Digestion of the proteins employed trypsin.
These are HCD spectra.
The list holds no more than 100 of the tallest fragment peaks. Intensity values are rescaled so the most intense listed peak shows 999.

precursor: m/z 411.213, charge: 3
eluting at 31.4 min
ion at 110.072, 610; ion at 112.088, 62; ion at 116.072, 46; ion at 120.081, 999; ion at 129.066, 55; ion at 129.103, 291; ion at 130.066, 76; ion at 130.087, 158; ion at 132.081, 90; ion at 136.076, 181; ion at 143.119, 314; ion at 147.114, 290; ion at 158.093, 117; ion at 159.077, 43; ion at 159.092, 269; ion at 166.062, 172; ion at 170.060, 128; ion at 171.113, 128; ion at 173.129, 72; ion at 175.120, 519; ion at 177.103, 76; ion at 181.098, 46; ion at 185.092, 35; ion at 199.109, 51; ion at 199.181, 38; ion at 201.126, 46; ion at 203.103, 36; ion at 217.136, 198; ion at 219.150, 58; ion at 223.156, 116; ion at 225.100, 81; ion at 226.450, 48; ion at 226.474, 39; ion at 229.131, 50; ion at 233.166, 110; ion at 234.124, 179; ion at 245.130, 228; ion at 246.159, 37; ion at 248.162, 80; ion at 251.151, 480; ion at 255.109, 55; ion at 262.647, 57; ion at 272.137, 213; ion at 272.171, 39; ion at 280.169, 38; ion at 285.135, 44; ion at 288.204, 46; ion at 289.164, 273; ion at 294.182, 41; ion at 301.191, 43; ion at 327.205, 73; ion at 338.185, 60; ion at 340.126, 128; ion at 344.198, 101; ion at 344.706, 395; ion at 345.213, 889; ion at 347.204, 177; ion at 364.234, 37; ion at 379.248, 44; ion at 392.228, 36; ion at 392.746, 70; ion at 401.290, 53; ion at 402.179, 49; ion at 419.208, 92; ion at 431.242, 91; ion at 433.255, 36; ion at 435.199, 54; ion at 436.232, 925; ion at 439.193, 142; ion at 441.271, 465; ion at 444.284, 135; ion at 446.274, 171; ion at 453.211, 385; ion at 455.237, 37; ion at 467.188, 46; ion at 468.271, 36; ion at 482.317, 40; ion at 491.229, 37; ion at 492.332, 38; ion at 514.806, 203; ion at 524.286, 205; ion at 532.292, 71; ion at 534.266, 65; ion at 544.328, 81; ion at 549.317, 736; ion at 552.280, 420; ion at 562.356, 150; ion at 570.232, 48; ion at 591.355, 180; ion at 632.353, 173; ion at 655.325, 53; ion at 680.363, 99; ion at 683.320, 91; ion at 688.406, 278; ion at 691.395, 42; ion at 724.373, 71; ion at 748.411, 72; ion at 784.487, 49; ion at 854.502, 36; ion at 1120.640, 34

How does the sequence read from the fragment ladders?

Precursor neutral mass is 1230.617 Da (m/z 411.213, charge state 3+).

From a start of water plus a proton (19.018), the y ions read from the C-terminal end:
y1 175.120: +156.102 = R
y2 289.164: +114.044 = N
y3 436.232: +147.068 = F
y4 549.317: +113.085 = L/I
y5 680.363: +131.046 = M
MH+ - last y ion: 551.26 = unidentified residues

b series, N-terminal residue first, counted from a proton (1.007):
b2 251.151: +250.144 = a gap (could be H + L/I, in either order)
b3 338.185: +87.034 = S
b4 453.211: +115.026 = D
b5 552.280: +99.069 = V
b6 683.320: +131.040 = M

Reading, N- to C-terminus: [gap 250.144]SDVMLFNR (unresolved stretches are given as masses). L is written for L/I.

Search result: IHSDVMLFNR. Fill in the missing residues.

250.144: IH, 250.143 by calculation
Total: 1230.618 Da calculated, 1230.617 Da from the precursor.

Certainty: 0.95
Assignments: 110.072 (immonium H), 112.088 (immonium R-NH3), 120.081 (immonium F), 158.093 (y1-NH3+), 175.120 (y1+), 223.156 (a2+), 225.100 (internal-HS), 251.151 (b2+), 272.137 (y2-NH3+), 289.164 (y2+), 338.185 (b3+), 340.126 (internal-HSD), 419.208 (y3-NH3+), 435.199 (b4-H2O+), 436.232 (y3+), 439.193 (internal-HSDV), 453.211 (b4+), 524.286 (a5+), 532.292 (y4-NH3+), 534.266 (b5-H2O+), 549.317 (y4+), 552.280 (b5+), 655.325 (a6+), 680.363 (y5+), 683.320 (b6+)